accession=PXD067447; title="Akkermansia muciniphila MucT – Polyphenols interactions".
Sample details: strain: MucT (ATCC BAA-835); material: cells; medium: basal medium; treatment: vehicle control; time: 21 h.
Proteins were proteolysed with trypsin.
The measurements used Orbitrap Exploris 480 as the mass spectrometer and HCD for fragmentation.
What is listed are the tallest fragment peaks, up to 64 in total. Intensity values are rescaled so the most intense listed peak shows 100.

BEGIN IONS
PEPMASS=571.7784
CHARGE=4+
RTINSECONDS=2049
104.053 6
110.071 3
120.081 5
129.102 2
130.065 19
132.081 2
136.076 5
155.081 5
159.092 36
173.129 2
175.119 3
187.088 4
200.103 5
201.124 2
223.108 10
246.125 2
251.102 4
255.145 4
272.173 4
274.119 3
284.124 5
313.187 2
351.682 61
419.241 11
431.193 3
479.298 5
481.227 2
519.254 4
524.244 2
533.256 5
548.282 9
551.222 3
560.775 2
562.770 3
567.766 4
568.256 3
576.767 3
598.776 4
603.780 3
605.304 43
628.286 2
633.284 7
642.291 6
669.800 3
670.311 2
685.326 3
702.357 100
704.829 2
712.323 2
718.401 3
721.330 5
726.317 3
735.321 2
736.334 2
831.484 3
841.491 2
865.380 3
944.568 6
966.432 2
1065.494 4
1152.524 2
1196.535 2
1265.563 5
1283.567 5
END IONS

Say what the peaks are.
702.357: y(6); 351.682: y(6)++; 605.304: y(5); 159.092: imm(W); 419.241: y(3); 223.108: a(2); 548.282: y(4); 633.284: b(11)-H2O++; 642.291: b(11)++; 104.053: imm(M); 120.081: imm(F); 533.256: b(9)++; 1283.567: b(11); 155.081: int. PG; 284.124: int. PGE; 1265.563: b(11)-H2O; 136.076: imm(Y); 255.145: y(2)-NH3; 272.173: y(2); 1065.494: b(9); 251.102: b(2); 598.776: b(10)++; 274.119: int. SW; 431.193: int. PGEF; 110.071: imm(H); 726.317: b(12)-H2O++; 685.326: y(6)-NH3; 865.380: b(7); 551.222: b(4); 175.119: y(1); 1196.535: b(10); 735.321: b(12)++; 173.129: int. TV-CO; 246.125: int. SW-CO; 966.432: b(8); 201.124: int. TV; 524.244: b(9)-H2O++; 736.334: b(6)

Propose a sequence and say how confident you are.
SYYHKGETVMSWLPGEFPR (prob. 99%)

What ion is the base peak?
The peak at m/z 702.357 is the ion y(6), which here means the last 6 residues (PGEFPR), charge 1+.

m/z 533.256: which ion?
The peak at m/z 533.256 belongs to b(9)++, i.e. the first 9 residues (SYYHKGETV), charge 2+.